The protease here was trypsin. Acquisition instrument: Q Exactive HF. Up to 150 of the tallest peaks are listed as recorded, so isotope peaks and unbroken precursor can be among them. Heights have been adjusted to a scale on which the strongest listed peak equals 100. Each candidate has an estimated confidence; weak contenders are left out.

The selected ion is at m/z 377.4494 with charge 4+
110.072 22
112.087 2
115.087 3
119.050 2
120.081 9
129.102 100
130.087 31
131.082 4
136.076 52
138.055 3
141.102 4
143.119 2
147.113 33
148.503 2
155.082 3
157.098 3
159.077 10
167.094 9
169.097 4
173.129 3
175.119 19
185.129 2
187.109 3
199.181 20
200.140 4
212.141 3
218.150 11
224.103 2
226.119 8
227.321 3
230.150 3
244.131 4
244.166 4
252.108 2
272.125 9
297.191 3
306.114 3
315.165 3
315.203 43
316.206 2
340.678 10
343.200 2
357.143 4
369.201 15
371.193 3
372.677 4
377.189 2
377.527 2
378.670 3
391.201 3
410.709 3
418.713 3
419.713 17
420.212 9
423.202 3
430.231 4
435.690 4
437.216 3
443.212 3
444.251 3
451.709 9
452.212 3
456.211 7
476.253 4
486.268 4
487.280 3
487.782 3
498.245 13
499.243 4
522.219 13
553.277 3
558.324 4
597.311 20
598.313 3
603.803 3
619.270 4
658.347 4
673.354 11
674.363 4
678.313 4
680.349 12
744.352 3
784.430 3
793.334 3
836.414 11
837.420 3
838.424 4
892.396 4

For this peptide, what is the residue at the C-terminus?
Residue: lysine (K).

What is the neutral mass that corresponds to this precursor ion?
Mass (neutral) 1505.768 Da, computed as (m/z − 1.00728) × 4.

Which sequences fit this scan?
ATKVDGVYDKDPAK (prob. 0.99)

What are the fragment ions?
129.102 y1-H2O, 130.087 y1-NH3, 136.076 imm Y, 147.113 y1, 155.082 b2-H2O, 200.140 y2-H2O, 218.150 y2, 272.125 internal VDG, 297.191 y3-H2O, 315.203 y3, 316.206 y3 iso1, 343.200 internal KVD, 371.193 internal VDGV, 418.713 y7 2+, 430.231 y4, 456.211 internal DKDP, 522.219 internal YDKD, 558.324 y5, 603.803 y11 2+, 673.354 y6, 674.363 y6 iso1, 836.414 y7, 837.420 y7 iso1